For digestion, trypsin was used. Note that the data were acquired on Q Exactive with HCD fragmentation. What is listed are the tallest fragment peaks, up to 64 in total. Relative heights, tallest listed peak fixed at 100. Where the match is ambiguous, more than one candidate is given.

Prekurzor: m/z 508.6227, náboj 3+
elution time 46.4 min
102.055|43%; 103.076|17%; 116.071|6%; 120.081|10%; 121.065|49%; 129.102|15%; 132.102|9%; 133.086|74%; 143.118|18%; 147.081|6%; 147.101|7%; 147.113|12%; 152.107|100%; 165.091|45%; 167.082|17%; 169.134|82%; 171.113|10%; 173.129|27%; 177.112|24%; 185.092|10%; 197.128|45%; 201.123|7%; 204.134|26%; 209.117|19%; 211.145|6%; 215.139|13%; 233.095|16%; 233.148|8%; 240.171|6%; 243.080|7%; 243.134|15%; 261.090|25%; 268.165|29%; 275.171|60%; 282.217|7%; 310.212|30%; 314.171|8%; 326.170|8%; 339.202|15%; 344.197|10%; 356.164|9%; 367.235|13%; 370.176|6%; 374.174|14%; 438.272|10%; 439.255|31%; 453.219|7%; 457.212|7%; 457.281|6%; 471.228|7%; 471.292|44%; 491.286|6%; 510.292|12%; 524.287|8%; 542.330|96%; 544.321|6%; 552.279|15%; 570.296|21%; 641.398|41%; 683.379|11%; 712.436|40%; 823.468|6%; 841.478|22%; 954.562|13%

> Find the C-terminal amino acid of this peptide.
Lysine (K).

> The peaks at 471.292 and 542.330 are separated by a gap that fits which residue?
The two peaks differ by 71.038; this matches alanine (A), residue mass 71.037.

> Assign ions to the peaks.
147.113	y1 +K
204.134	y2 +G
275.171	y3 +A
471.292	y4 +K[Crotonyl]
542.330	y5 +A
641.398	y6 +V
712.436	y7 +A
841.478	y8 +E
954.562	y9 +L
261.090	b2 +EM
374.174	b3 +L
471.228	b4 +P
570.296	b5 +V
683.379	b6 +L
129.102	y1-18
823.468	y8-18
243.080	b2-18
356.164	b3-18
453.219	b4-18
552.279	b5-18
102.055	a1
233.095	a2
310.212	int(LPV)
314.171	int(LEA)
339.202	int(AK[Crotonyl]A)
367.235	int(VAK[Crotonyl])
438.272	int(AVAK[Crotonyl])
439.255	int(PVLE)
510.292	int(PVLEA)

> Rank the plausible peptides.
EMLPVLEAVAK[Crotonyl]AGK
Match probability: 90%

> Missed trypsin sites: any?
No missed cleavages.

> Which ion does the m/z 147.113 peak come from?
m/z 147.113 corresponds to y1, i.e. the last residue (K), charge 1+.

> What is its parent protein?
Chaperonin GroEL (groEL, P0A6F7), residues 232 to 245.